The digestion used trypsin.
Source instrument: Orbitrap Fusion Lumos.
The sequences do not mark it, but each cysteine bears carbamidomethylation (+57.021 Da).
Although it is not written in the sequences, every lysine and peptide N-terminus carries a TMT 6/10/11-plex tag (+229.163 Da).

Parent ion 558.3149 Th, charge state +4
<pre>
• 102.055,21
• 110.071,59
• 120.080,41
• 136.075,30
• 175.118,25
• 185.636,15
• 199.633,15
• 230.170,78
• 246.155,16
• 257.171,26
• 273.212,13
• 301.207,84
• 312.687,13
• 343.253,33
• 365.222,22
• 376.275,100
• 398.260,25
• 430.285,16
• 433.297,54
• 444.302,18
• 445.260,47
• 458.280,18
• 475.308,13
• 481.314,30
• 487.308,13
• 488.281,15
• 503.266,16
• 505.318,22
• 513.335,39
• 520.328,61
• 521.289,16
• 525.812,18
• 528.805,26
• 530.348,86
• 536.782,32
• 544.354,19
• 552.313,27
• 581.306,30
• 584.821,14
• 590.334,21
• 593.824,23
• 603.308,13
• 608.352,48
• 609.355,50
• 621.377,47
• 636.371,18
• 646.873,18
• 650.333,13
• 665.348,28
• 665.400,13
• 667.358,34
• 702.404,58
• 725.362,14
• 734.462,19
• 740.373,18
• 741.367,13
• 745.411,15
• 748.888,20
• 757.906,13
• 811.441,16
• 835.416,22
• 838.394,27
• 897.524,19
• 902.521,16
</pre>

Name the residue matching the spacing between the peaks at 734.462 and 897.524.
The gap is 163.062, which matches tyrosine (Y), residue mass 163.063.

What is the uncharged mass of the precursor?
Mass (neutral) 2229.230 Da, computed as (m/z − 1.00728) × 4.

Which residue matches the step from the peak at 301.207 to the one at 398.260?
The observed gap, 97.053, agrees with the residue mass of proline (P), 97.053.

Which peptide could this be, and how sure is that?
APPNPTLEHFYLTSGK
Certainty: firm, 99%

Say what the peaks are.
376.275 [y_1+], 301.207 [b_1+], 230.170 [cleaved tag], 520.328 [y_3+], 110.071 [immonium H], 433.297 [y_2+], 609.355 [b_4+], 621.377 [y_4+], 120.080 [immonium F], 667.358 [b_10++], 136.075 [immonium Y], 398.260 [b_2+], 593.824 [b_9++], 102.055 [immonium E], 748.888 [b_11++], 734.462 [y_5+], 897.524 [y_6+], 740.373 [b_11-NH3++], 811.441 [y_12++], 902.521 [b_7-H2O+], 584.821 [b_9-H2O++], 725.362 [int. PTLEHF], 273.212 [a_1+]

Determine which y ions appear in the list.
y1, y2, y3, y4, y5, y6 and y12.

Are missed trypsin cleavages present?
None were missed.

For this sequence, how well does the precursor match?
The calculated m/z is 558.3123, so the error is +4.7 ppm.

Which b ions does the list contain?
b1, b2, b4, b9, b10 and b11.